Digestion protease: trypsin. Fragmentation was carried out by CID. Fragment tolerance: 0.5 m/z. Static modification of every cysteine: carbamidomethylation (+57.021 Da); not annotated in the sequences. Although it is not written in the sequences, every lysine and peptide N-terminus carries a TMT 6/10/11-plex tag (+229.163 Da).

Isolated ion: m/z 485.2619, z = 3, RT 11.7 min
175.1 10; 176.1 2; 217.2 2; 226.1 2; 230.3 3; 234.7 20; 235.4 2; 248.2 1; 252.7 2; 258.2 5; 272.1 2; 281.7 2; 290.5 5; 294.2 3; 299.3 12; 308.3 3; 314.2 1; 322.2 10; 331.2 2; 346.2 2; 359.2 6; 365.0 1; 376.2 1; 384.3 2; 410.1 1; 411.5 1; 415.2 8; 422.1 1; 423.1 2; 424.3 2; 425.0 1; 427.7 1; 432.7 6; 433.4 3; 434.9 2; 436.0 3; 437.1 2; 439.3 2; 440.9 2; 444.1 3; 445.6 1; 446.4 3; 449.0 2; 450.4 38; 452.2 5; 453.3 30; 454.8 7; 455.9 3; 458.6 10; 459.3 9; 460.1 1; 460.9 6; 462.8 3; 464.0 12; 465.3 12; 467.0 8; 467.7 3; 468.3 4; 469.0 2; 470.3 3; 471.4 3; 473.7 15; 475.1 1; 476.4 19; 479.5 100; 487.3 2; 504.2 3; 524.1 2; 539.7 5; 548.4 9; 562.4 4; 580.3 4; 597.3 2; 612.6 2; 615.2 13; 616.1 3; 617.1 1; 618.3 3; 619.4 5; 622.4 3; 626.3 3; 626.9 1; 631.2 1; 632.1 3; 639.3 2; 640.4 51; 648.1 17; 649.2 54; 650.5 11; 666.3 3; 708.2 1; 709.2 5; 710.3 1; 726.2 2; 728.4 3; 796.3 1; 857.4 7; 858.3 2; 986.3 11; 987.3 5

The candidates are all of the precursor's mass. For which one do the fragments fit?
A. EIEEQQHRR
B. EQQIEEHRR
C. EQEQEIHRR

Choose B, EQQIEEHRR. Compare the matched b and y ions: 11 for A, 16 for B and 12 for C.

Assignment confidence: high, 99%
Peak annotations: 479.5 precursor-H2O^3, 640.4 b8^2, 450.4 y3-H2O, 234.7 y3^2, 615.2 b3, 299.3 y4^2, 986.3 b6, 175.1 y1, 459.3 a2, 548.4 y8^2, 857.4 b5, 359.2 b1, 987.3 b6 iso1, 468.3 y3, 562.4 b7^2, 728.4 b4, 616.1 b3 iso1, 487.3 b2, 858.3 b5 iso1